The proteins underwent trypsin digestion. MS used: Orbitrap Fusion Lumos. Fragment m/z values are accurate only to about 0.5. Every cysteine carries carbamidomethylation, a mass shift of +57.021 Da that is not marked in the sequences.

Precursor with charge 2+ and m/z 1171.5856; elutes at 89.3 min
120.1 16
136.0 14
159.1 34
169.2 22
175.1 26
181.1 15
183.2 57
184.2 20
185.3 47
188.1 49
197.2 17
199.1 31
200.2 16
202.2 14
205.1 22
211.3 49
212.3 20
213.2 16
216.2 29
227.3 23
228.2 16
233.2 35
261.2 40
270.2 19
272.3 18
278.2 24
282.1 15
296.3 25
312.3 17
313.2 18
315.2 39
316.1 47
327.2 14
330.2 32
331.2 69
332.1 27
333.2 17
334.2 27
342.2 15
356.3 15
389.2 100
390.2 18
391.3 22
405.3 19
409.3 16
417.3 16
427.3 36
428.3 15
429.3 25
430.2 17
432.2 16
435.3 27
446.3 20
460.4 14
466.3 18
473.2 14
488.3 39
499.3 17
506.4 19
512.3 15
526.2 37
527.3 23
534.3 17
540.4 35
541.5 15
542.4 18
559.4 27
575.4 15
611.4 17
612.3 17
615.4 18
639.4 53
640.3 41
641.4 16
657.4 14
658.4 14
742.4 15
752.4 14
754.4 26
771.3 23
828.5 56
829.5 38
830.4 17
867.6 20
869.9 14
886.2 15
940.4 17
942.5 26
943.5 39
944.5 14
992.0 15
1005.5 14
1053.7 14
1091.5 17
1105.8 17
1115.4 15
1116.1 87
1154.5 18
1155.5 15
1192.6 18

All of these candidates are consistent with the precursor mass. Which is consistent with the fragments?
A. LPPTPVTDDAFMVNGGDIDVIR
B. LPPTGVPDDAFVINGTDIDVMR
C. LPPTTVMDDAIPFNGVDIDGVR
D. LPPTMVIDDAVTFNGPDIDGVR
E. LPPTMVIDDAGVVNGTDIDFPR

Which one? D, LPPTMVIDDAVTFNGPDIDGVR.

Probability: 99%
Fragment assignments:
120.1,F immonium
175.1,y1
183.2,a2
211.3,b2
331.2,y3
391.3,b4-H2O
409.3,b4
446.3,y4
540.4,b5
541.5,b5 isotope
542.4,y5-NH3
559.4,y5
611.4,a6
639.4,b6
657.4,y6-NH3
752.4,b7
828.5,y8
829.5,y8 isotope
867.6,b8
942.5,y9
1053.7,b10